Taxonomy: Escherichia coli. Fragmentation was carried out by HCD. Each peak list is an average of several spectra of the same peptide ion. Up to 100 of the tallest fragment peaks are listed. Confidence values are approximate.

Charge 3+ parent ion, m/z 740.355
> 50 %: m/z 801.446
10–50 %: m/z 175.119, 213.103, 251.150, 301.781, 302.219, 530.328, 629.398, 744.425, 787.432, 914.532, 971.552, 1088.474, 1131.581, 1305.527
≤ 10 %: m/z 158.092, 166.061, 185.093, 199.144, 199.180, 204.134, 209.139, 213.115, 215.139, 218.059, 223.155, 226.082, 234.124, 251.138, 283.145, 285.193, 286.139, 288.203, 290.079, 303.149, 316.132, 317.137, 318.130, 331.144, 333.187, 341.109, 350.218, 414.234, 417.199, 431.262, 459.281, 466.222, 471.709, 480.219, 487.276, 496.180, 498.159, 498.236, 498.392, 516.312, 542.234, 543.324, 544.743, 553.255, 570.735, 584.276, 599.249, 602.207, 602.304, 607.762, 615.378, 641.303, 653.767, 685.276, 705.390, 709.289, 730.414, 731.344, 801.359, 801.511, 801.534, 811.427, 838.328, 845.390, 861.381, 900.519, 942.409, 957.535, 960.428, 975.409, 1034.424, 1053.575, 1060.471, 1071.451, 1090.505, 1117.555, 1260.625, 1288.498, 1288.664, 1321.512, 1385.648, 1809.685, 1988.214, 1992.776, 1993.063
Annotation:
y1	175.119
y2	302.219
y3	431.262
y4	530.328
y5	629.398
y6	744.425
y7	801.446
y8	914.532
y9	971.552
y10	1131.581
y11	1260.625
b2	251.150
b3	350.218
b4	487.276
b5	602.304
b6	731.344
b7	845.390
b8++	480.219
b9	1088.474
b9++	544.743
b11	1305.527
y1-NH3	158.092
y2-NH3	285.193
y3-NH3	414.234
b8-NH3	942.409
b8-NH3++	471.709
b9-NH3	1071.451
b11-NH3	1288.498
a2	223.155
a4	459.281
a9	1060.471
internal VV	199.144
internal C[+57.0215]G	218.059
internal IGD	286.139
internal EC[+57.0215]	290.079
internal C[+57.0215]GI	331.144
internal HDEN	496.180
Candidates, best first:
1. LHVHDENNEC[+57.0215]GIGDVVEI[+14.0157]R	99%
Modifications: carbamidomethylation on C10 and methylation on I18; Matched intensity: 68%; Bond coverage: 17 of 18; Taxon: Escherichia coli; Stretches of unproven order: L1-H2